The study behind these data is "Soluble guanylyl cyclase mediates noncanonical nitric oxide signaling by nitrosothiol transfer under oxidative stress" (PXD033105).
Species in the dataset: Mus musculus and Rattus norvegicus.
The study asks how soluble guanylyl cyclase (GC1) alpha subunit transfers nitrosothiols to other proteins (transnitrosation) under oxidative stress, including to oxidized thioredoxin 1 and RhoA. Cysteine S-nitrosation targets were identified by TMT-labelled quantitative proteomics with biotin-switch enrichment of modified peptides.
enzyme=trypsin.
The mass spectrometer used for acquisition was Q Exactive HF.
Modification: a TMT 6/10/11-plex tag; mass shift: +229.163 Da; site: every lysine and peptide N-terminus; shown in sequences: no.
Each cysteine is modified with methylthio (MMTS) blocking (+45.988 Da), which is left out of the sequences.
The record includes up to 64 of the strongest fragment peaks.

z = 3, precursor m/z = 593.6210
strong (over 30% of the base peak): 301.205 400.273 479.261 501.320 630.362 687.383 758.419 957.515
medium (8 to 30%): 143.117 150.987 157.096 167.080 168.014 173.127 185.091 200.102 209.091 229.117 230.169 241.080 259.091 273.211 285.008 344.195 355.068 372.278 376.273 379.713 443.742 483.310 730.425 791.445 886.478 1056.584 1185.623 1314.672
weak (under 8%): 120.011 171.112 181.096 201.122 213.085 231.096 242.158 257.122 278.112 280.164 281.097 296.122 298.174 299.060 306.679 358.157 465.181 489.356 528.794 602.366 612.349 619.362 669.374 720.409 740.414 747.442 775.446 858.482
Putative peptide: AVTEGAQAVEEPSIC (0.99)
Elemental formula: C71[13C]4H124N17[15N]O27S2; Mass error: -1.0 ppm; Intensity explained: 73%; Backbone bonds with an ion: 13 of 14; Neutral mass: 1777.841 Da; Order not fixed by the main ion series: P12-S13
Peak annotations: 168.014 y_1 +C, 281.097 y_2 +I, 465.181 y_4 +PS, 301.205 b_1 +A, 400.273 b_2 +V, 501.320 b_3 +T, 630.362 b_4 +E, 687.383 b_5 +G, 758.419 b_6 +A, 886.478 b_7 +Q, 957.515 b_8 +A, 1056.584 b_9 +V, 1185.623 b_10 +E, 1314.672 b_11 +E, 483.310 b_3-18, 612.349 b_4-18, 669.374 b_5-18, 740.414 b_6-18, 273.211 a_1, 372.278 a_2, 602.366 a_4, 730.425 a_6, 858.482 a_7, 143.117 int(AV-28), 157.096 int(PS-28), 167.080 int(PS-18), 171.112 int(AV), 173.127 int(VT-28), 185.091 int(PS), 200.102 int(AQ), 201.122 int(VT), 213.085 int(TE-18), 229.117 int(VE), 231.096 int(TE), 241.080 int(EE-18), 257.122 int(GAQ), 259.091 int(EE), 280.164 int(PSI-18), 298.174 int(PSI), 358.157 int(VEE), 230.169 whole tag